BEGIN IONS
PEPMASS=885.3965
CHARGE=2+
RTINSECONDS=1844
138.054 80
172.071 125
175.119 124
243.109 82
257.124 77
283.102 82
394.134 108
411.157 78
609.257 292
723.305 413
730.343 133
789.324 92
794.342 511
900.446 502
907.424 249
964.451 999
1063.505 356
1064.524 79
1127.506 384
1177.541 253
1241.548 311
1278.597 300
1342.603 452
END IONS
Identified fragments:
175.119: y1
609.257: y5
723.305: y6
794.342: y7
907.424: y8
964.451: y9
1127.506: y10
1241.548: y11
1342.603: y12
172.071: b2
243.109: b3
730.343: y7-CH4SO
900.446: y9-CH4SO
1063.505: y10-CH4SO
1278.597: y12-CH4SO
283.102: b4-NH3
411.157: b5-NH3
789.324: b8-NH3
257.124: int AGQ
Putative IDs:
1. GNAGQTNYGLANSAM[Oxidation]ER [0.99]
PTMs: oxidation on M15
Calculated monoisotopic mass: 1768.7799 Da
Mass error: -0.8 ppm
Explained intensity: 91%
Protein: Fatty acid synthase (100121447, A0A7M7GC03)
Location: 1930-1946
Species: Nasonia vitripennis
Precursor neutral mass: 1768.778 Da
Stretches of unproven order: G1-N2, G4-Q5, S13-E16

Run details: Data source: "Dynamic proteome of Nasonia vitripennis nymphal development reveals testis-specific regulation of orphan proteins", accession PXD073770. Source species: Nasonia vitripennis. The digesting enzyme was trypsin. The mass spectrometer was Q Exactive HF.